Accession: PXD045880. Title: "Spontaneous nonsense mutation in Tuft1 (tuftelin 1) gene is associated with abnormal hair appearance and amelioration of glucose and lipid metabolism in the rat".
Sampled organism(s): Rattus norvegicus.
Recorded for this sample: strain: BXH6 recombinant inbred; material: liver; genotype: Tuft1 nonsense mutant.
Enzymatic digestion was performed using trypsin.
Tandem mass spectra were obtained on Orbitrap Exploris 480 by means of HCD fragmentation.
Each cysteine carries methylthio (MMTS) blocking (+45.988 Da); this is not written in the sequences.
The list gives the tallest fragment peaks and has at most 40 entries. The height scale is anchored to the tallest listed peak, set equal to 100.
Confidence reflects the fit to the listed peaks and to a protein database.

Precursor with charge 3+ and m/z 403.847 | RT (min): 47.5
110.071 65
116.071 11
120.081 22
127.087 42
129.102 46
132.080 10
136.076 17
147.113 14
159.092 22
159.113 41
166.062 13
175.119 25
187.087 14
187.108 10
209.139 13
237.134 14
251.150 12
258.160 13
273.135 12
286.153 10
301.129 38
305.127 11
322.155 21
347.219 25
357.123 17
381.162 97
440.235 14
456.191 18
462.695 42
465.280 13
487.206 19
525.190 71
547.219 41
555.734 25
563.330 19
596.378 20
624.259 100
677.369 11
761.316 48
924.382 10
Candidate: VWYHVCSNR 0.99
Formula: C53H76N16O13S2 | Monoisotopic mass: 1208.5219 Da | Share of listed intensity explained: 63% | Cleavages seen: 6 of 8 | Protein: ATP-dependent RNA helicase DDX1 (Ddx1, Q641Y8) | Organism: Rattus norvegicus | Neutral mass: 1208.519 Da | Residues the ladder does not order: C6-N8
Fragment matches: [(110.071, "imm H"), (136.076, "imm Y"), (159.092, "imm W"), (175.119, "y1"), (209.139, "internal-HV-CO"), (237.134, "internal-HV"), (258.160, "a2"), (273.135, "internal-YH-CO"), (286.153, "b2"), (301.129, "internal-YH"), (381.162, "y6²⁺"), (462.695, "y7²⁺"), (487.206, "internal-WYH"), (525.190, "y4"), (547.219, "y8-NH3²⁺"), (555.734, "y8²⁺"), (624.259, "y5"), (761.316, "y6"), (924.382, "y7")]